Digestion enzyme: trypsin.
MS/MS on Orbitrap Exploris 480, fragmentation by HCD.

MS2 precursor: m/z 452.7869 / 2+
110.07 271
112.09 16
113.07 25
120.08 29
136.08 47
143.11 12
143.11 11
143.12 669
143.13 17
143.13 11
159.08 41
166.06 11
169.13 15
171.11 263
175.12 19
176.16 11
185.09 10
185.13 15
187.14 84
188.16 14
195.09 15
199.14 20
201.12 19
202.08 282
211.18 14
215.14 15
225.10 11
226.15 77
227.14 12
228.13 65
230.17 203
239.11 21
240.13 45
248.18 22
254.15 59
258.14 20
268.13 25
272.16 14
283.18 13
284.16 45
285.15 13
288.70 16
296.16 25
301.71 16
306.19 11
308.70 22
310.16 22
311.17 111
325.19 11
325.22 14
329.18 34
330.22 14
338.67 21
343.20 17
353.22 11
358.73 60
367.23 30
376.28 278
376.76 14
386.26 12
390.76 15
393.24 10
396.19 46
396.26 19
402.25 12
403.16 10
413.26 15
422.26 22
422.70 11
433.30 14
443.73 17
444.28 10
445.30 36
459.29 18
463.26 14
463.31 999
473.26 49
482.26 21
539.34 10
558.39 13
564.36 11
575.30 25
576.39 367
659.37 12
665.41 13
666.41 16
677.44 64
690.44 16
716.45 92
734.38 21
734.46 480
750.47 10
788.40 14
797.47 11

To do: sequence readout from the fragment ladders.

At charge 2+, a precursor m/z of 452.7869 gives a neutral mass of 903.559 Da.

Starting from water plus a proton (19.018), the y series reads from the C-terminus:
y1 376.28: +357.26 = K(+229.16)
y2 463.31: +87.03 = S
y3 576.39: +113.08 = L/I
y4 677.44: +101.05 = T
y5 734.46: +57.02 = G
Last y ion to MH+: 170.11 = maybe A + V, or G + L/I; order not shown

b-ion ladder, read starting at the N-terminus, from a single proton (1.007):
b2 171.11: +170.10 = maybe A + V, or G + L/I; order not shown
b3 228.13: +57.02 = G
b4 329.18: +101.05 = T
From the end of the b ladder to the whole peptide (MH+, less water): 557.38 = residues not identified by this step

From these steps alone: {170.10}GTLSK[TMT6plex]. Mass does not tell L from I, so L stands for either.

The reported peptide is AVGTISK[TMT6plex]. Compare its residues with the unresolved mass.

170.10 Da is AV, whose residues add up to 170.106.
The peptide's calculated mass is 903.559 Da.

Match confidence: fairly high, 95%
Marked peaks:
y1 376.28
y2 463.31
y3 576.39
y4 677.44
y5 734.46
b2 171.11
b3 228.13
b4 329.18
y2-H2O 445.30
y3-H2O 558.39
y4-H2O^2 330.22
y5-H2O 716.45
y5-H2O^2 358.73
b4-H2O 311.17
a2 143.12
prec-NH3^2 444.28
internal GT 159.08
internal TI-CO 187.14
internal IS 201.12
internal TI 215.14
internal VGT-H2O 240.13
internal GTI-H2O 254.15
internal VGT 258.14
internal GTI 272.16
whole tag 230.17